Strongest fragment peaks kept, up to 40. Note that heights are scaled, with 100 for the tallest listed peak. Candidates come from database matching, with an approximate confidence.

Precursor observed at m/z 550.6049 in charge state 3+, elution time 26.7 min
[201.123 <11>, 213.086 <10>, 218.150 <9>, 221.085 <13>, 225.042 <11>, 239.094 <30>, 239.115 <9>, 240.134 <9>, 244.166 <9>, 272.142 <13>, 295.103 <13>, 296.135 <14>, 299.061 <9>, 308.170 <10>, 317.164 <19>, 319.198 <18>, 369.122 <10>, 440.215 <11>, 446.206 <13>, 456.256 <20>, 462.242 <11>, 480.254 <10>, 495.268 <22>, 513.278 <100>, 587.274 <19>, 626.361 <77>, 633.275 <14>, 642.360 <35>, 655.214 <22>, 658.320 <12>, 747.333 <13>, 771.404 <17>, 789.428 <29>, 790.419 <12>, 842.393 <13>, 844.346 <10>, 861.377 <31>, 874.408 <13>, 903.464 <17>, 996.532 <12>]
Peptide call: [Carbamidomethyl]-MKETAENYLGHTAK
Confidence: low, 60%
Alternative assignments: MK[Carbamidomethyl]ETAENYLGHTAK [very low, 10%]
Observed mass: 1648.793 Da
Peak identities, taking the likeliest candidate:
y2-NH3 201.123
y2 218.150
HT internal 239.115
GHT internal 296.135
LGH internal 308.170
b2 317.164
y3 319.198
b3 446.206
y4 456.256
y5-H2O 495.268
y5 513.278
y6 626.361
y12-H2O++ 658.320
b6 747.333
y7 789.428
b7-NH3 844.346
b7 861.377
y8 903.464

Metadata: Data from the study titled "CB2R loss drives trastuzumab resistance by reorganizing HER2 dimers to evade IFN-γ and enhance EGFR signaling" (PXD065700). The sample material stems from Homo sapiens. Proteolytic enzyme: trypsin. Instrument: Q Exactive; fragmentation: HCD.